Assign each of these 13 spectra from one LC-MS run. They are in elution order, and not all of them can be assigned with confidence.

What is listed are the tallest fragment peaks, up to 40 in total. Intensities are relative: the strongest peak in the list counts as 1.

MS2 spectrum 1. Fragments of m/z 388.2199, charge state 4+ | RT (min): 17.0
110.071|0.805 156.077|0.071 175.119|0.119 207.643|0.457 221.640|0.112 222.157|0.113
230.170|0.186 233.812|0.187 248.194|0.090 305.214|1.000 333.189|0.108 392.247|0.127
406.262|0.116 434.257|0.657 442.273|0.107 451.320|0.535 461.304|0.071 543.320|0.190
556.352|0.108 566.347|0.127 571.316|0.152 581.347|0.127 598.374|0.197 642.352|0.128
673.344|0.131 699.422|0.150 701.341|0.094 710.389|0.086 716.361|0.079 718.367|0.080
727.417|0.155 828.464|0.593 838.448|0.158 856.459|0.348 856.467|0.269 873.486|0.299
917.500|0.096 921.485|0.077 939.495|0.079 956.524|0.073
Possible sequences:
#1 [TMTpro]-HREEQDK[TMTpro] (confidence 0.99)
Marked peaks:
  110.071 imm H
  221.640 b1^2
  305.214 tag ion
  442.273 b1
  451.320 y1
  566.347 y2
  581.347 b2-17
  598.374 b2
  699.422 a3
  710.389 b3-17
  727.417 b3
  828.464 a4
  838.448 b4-18
  856.459 b4

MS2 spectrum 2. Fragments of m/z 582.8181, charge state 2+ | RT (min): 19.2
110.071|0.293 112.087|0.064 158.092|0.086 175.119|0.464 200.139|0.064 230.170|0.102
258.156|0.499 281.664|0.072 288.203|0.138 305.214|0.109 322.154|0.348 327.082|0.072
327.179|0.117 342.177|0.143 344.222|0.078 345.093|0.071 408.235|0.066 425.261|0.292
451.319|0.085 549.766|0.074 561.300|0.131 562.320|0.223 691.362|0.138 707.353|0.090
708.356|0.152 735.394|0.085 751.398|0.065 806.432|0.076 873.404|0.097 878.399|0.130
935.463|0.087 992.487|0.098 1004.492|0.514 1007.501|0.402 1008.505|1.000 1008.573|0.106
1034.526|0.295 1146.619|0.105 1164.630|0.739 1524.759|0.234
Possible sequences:
#1 [TMTpro]-AGSSQAPSR (confidence 0.90)
Marked peaks:
  112.087 imm R-17
  158.092 y1-17
  175.119 y1
  305.214 tag ion
  342.177 y3-17
  735.394 b5
  806.432 b6
  1164.630 p

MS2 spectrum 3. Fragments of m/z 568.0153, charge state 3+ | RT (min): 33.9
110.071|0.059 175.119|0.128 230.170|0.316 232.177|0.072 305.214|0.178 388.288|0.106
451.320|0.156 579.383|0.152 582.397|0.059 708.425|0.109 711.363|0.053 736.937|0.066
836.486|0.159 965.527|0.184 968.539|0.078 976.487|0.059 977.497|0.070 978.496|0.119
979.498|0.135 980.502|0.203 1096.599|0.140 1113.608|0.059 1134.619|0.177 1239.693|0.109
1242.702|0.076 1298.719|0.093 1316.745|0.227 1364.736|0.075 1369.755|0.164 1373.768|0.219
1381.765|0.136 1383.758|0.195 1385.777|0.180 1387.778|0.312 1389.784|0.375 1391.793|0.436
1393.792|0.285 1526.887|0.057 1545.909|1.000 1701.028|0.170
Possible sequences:
#1 [TMTpro]-EK[TMTpro]QEAGK[TMTpro] (confidence 0.75)
#2 [TMTpro]-AK[TMTpro]EGEQK[TMTpro] (confidence 0.15)
The fragments do not clearly separate these candidates.
Marked peaks (first sequence):
  305.214 tag ion
  451.320 y1
  579.383 y3
  708.425 y4
  836.486 y5

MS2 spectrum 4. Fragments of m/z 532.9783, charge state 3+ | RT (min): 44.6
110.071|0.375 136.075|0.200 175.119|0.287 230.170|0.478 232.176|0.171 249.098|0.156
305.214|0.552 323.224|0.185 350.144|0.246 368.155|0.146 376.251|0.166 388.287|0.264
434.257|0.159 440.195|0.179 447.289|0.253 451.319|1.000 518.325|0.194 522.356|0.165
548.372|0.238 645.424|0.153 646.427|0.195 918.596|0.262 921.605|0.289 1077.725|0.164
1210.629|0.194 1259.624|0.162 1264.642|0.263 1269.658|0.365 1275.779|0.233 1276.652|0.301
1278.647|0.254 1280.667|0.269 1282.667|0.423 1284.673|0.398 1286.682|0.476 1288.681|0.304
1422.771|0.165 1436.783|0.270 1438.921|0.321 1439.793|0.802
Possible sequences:
#1 [TMTpro]-EDRLEQAK[TMTpro] (confidence 0.90)
Marked peaks:
  305.214 tag ion
  434.257 b1
  451.319 y1
  522.356 y2

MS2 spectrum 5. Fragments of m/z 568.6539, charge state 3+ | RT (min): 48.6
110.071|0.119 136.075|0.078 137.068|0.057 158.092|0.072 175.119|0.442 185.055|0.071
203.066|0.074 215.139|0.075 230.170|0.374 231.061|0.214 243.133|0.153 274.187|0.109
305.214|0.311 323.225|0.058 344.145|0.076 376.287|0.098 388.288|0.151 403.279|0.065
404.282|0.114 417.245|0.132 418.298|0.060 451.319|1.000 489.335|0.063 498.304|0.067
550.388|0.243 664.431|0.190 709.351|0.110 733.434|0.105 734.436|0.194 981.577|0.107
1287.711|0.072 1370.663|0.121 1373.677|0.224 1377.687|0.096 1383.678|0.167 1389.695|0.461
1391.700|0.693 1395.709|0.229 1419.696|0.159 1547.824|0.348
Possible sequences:
#1 [TMTpro]-EK[TMTpro]EYEIER (confidence 0.90)
Marked peaks:
  136.075 imm Y
  158.092 y1-17
  175.119 y1
  305.214 tag ion
  417.245 y3
  498.304 b3^2
  709.351 y5
  1287.711 b5

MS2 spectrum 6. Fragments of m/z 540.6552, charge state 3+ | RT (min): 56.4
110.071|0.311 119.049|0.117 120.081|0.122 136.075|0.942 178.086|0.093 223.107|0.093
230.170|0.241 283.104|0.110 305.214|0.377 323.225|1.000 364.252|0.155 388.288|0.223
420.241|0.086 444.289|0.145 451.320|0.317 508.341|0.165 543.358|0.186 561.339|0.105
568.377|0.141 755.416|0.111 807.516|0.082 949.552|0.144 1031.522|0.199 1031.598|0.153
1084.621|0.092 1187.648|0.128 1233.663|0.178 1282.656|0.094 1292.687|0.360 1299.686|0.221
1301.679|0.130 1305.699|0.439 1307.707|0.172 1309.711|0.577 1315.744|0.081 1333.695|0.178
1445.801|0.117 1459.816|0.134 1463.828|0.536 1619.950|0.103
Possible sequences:
#1 [TMTpro]-RVFQNYGK[TMTpro] (confidence 0.90)
Marked peaks:
  120.081 imm F
  136.075 imm Y
  305.214 tag ion
  451.320 y1
  508.341 y2
  543.358 b2-17
  949.552 b5
  1619.950 p

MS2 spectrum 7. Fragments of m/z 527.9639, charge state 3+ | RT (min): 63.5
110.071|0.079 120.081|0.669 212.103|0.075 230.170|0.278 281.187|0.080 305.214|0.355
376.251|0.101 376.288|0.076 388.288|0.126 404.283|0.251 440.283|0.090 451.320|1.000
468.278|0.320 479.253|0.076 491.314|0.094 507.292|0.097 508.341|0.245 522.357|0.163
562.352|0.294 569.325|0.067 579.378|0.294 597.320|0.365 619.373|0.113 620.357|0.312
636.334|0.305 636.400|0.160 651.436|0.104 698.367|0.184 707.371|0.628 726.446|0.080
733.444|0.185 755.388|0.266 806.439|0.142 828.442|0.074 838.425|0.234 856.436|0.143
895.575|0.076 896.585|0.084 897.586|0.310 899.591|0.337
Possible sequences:
#1 [TMTpro]-YETGTFQK[TMTpro] (confidence 0.99)
Marked peaks:
  120.081 imm F
  305.214 tag ion
  440.283 a1
  451.320 y1
  468.278 b1
  562.352 y2-17
  569.325 a2
  579.378 y2
  597.320 b2
  698.367 b3
  726.446 y3
  755.388 b4
  828.442 a5
  838.425 b5-18
  856.436 b5

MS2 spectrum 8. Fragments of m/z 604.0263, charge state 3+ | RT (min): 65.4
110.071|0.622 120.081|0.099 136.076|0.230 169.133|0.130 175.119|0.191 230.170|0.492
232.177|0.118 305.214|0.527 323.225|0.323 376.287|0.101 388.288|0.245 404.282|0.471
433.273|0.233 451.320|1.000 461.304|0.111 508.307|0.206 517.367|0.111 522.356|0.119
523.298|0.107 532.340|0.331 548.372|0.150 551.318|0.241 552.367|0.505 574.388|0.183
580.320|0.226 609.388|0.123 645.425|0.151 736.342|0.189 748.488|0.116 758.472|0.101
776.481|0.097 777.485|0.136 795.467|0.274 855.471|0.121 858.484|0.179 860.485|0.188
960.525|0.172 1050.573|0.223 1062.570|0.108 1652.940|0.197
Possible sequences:
#1 [TMTpro]-QVLSGSEGPVTK[TMTpro] (confidence 0.99)
Marked peaks:
  305.214 tag ion
  433.273 b1
  451.320 y1
  532.340 b2
  552.367 y2
  645.425 b3
  748.488 y4
  1062.570 b8

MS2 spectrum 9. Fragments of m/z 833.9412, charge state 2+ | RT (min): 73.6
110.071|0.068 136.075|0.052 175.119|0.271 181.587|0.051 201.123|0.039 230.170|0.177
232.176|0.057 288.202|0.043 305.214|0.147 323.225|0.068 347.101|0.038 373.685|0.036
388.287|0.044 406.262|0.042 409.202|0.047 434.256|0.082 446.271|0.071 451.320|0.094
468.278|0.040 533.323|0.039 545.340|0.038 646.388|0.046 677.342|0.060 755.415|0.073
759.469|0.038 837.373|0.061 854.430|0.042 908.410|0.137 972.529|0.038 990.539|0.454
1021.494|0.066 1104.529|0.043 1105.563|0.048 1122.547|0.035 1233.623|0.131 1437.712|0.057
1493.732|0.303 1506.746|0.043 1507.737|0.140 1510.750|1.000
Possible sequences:
#1 [TMTpro]-EQDC[Carbamidomethyl]ALTVASLR (confidence 0.99)
Marked peaks:
  175.119 y1
  288.202 y2
  305.214 tag ion
  347.101 int DC[Carbamidomethyl]A
  406.262 a1
  434.256 b1
  446.271 y4
  545.340 y5
  646.388 y6
  677.342 b3
  759.469 y7
  837.373 b4
  908.410 b5
  972.529 y9-18
  990.539 y9
  1021.494 b6
  1104.529 b7-18
  1105.563 y10
  1122.547 b7
  1233.623 y11

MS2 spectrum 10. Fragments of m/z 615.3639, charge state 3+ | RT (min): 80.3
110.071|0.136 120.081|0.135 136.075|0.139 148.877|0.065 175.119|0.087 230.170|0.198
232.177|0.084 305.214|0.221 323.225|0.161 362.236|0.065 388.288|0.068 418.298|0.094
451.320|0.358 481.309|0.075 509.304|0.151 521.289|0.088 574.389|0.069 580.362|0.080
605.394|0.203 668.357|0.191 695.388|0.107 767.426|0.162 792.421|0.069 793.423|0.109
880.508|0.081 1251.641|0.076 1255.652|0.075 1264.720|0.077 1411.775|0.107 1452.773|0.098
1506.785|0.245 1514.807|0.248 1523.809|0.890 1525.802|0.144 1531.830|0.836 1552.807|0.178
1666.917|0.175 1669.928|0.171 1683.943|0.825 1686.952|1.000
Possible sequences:
#1 [TMTpro]-SEFVILRDEK[TMTpro] (confidence 0.99)
Marked peaks:
  120.081 imm F
  305.214 tag ion
  451.320 y1
  521.289 b2
  580.362 y2
  668.357 b3
  695.388 y3
  767.426 b4
  880.508 b5
  1264.720 b8

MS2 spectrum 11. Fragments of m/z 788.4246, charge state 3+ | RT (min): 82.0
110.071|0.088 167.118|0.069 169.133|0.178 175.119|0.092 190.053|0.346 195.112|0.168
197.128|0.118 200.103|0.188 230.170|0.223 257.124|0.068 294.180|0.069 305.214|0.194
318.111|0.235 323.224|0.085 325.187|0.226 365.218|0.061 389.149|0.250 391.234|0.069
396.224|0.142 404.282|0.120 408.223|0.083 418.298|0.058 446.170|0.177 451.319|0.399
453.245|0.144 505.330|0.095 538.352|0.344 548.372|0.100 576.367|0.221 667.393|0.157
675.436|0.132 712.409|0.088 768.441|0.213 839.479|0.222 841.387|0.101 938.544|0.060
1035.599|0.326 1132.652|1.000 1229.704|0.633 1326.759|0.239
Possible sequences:
#1 [Acetyl]-M[Oxidation]QAGPVQAVPPPPPVATESK[TMTpro] (confidence 0.99)
Marked peaks:
  167.118 int PP-28
  169.133 int PV-28
  190.053 b1
  195.112 int PP
  197.128 int PV
  200.103 int QA
  257.124 int QAG
  294.180 int VPP
  305.214 tag ion
  318.111 b2
  325.187 int PVQ
  365.218 int AVPP
  389.149 b3
  391.234 int VPPP
  396.224 int PVQA
  446.170 b4
  451.319 y1
  538.352 y2
  667.393 y3
  712.409 y11^2
  768.441 y4
  839.479 y5
  841.387 b8
  938.544 y6
  1035.599 y7
  1132.652 y8
  1229.704 y9
  1326.759 y10

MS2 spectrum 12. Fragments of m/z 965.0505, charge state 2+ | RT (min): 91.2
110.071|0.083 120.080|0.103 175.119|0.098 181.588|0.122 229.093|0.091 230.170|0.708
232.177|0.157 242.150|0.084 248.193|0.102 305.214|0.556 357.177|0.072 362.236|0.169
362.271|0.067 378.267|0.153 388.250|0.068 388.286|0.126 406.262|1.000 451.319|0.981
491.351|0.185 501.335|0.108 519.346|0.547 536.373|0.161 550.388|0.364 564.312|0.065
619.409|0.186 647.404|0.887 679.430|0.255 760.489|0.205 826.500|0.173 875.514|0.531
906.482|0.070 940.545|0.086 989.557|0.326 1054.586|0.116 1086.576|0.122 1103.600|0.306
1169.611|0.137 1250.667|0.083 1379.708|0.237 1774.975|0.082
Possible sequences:
#1 [TMTpro]-TLQLDNNFEVK[TMTpro] (confidence 0.99)
Marked peaks:
  120.080 imm F
  229.093 int NN
  242.150 int LQ
  305.214 tag ion
  357.177 int QLD
  378.267 a1
  406.262 b1
  451.319 y1
  491.351 a2
  501.335 b2-18
  519.346 b2
  550.388 y2
  619.409 a3
  647.404 b3
  679.430 y3
  760.489 b4
  826.500 y4
  875.514 b5
  940.545 y5
  989.557 b6
  1054.586 y6
  1086.576 b7-17
  1103.600 b7
  1169.611 y7
  1250.667 b8
  1379.708 b9

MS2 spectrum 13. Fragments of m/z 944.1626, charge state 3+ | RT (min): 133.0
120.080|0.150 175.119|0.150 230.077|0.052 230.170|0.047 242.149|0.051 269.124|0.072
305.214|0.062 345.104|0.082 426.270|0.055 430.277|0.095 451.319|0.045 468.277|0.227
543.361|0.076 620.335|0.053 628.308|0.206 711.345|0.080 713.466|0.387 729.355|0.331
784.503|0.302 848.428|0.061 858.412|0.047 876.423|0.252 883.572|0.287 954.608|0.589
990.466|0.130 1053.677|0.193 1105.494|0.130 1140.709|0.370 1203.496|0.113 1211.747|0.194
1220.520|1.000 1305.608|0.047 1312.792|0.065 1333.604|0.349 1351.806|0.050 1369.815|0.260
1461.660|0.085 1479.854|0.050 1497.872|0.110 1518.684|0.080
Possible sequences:
#1 [TMTpro]-YC[Carbamidomethyl]TFNDDIQGTASVAVAGLLAALR (confidence 0.99)
Marked peaks:
  120.080 imm F
  175.119 y1
  230.077 int ND
  242.149 int IQ
  305.214 tag ion
  345.104 int NDD
  430.277 y4
  468.277 b1
  543.361 y5
  628.308 b2
  711.345 b3-18
  713.466 y7
  729.355 b3
  784.503 y8
  848.428 a4
  858.412 b4-18
  876.423 b4
  883.572 y9
  954.608 y10
  990.466 b5
  1053.677 y11
  1105.494 b6
  1140.709 y12
  1203.496 b7-17
  1211.747 y13
  1220.520 b7
  1305.608 a8
  1312.792 y14
  1333.604 b8
  1351.806 y15-18
  1369.815 y15
  1461.660 b9
  1479.854 y16-18
  1497.872 y16
  1518.684 b10

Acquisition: The biological material was derived from Mus musculus. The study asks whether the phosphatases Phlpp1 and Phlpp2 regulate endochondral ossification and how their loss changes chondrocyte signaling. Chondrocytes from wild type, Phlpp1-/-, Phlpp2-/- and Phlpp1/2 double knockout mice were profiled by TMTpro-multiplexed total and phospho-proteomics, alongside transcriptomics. Recorded for this sample: material: chondrocytes; extract: total protein (unenriched); fraction: 06. Proteolytic enzyme: trypsin. Instrument used: Orbitrap Fusion Lumos.